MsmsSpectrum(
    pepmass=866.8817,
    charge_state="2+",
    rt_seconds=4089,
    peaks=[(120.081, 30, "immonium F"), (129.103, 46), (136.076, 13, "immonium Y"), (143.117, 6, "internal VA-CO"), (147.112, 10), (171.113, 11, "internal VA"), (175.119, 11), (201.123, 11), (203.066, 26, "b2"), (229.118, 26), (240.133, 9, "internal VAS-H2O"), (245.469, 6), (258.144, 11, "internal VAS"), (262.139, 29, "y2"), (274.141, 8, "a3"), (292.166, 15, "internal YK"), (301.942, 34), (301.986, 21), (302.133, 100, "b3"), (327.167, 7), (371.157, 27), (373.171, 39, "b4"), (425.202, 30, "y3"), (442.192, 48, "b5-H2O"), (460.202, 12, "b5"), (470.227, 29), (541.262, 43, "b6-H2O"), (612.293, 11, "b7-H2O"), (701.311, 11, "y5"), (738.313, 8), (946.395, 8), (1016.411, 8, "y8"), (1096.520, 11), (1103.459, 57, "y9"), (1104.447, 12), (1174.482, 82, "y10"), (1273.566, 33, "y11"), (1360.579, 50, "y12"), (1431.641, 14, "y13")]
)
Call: SDVASVASADEFEYKD
Probability correct: 99%
Competing matches: -
Molecular formula: C74H109N17O31
Theoretical neutral mass: 1731.7475 Da
Precursor mass error: +0.8 ppm
Bonds covered: 10 of 15
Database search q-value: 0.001
Neutral mass: 1731.749 Da
Specificity: one end was not made by the enzyme
Residues whose order the peaks leave open: S1-D2, A9-E11, F12-E13, K15-D16

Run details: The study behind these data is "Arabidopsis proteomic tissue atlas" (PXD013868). Organism(s): Arabidopsis thaliana. The enzyme used for digestion was trypsin. Instrument and fragmentation method: Q Exactive HF, HCD.